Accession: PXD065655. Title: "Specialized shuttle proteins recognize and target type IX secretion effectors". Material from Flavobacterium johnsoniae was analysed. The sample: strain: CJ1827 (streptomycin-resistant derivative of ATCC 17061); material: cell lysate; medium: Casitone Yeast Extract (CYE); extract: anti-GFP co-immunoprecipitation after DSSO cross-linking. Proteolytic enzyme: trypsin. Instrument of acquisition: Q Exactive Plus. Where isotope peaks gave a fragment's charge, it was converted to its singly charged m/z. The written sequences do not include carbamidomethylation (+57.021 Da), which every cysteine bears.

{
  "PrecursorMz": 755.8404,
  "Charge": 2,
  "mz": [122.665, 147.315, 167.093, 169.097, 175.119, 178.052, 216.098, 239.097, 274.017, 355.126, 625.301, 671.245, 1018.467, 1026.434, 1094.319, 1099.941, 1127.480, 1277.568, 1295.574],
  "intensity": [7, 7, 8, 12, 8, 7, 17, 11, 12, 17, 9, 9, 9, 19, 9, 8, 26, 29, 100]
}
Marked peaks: y1 +R = 175.119 | y5 = 625.301 | y9 = 1026.434 | y10 +T = 1127.480 | y12 +PA = 1295.574 | b2 +TN = 216.098 | y12-H2O = 1277.568 | internal PA = 169.097
Peptide: TNPATGTNESTFDR
Certainty: highly likely
Close rivals: none found
Formula: C61H95N19O26
Theoretical neutral mass: 1509.6696 Da
Mass error: -2.2 ppm
Explained intensity: 68%
Backbone bonds with an ion: 5 of 13
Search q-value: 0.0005
From protein: Hypothetical lipoprotein (Fjoh_4072, A5FCI7)
Precursor neutral mass: 1509.666 Da